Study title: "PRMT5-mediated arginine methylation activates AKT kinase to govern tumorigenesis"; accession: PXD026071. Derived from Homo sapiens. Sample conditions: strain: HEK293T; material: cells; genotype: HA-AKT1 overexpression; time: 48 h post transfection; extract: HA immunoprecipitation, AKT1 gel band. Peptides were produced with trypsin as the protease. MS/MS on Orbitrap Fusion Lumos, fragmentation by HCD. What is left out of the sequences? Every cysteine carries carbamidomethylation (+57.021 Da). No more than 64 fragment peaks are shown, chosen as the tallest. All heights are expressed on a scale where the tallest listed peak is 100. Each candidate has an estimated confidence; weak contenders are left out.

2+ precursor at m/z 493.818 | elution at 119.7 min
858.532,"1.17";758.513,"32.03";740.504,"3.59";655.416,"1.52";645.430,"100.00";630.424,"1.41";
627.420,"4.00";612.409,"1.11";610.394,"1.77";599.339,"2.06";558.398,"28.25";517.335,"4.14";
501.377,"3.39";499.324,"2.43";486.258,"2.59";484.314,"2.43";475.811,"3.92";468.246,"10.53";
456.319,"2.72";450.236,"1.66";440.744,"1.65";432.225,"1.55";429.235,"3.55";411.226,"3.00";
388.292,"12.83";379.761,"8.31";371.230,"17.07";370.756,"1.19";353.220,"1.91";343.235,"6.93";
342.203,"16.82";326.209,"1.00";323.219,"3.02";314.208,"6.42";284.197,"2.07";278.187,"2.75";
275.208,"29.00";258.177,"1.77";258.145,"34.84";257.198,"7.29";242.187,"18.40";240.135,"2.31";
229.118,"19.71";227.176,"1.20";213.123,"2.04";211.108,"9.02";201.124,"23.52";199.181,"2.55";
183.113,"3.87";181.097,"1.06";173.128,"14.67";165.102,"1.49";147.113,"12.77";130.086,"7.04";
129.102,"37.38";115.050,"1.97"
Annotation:
129.102 y1-H2O
130.086 y1-NH3
147.113 y1
199.181 LL-CO internal
201.124 a2
211.108 b2-H2O
227.176 LL internal
229.118 b2
240.135 LSG-H2O internal
242.187 LK internal
257.198 y2-H2O
258.145 LSG internal
275.208 y2
284.197 GLL internal
314.208 a3
323.219 y6++
342.203 b3
370.756 y7-H2O++
371.230 LLSG internal
379.761 y7++
388.292 y3
411.226 b4-H2O
429.235 b4
468.246 b5-H2O
486.258 b5
501.377 y4
558.398 y5
599.339 b6
627.420 y6-H2O
645.430 y6
740.504 y7-H2O
758.513 y7
Peptide: [Formyl]-SLLSGLLKK [85%]
Modified residues: formylation on the N-terminus; Elemental formula: C45H83N11O13; Monoisotopic mass: 985.6172 Da; Matched intensity: 87%; Backbone bonds with an ion: 7 of 8; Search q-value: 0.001; Protein: RAC-alpha serine/threonine-protein kinase (AKT1, P31749); Organism: Homo sapiens; Precursor neutral mass: 985.621 Da; Residues whose order the peaks leave open: S1-L2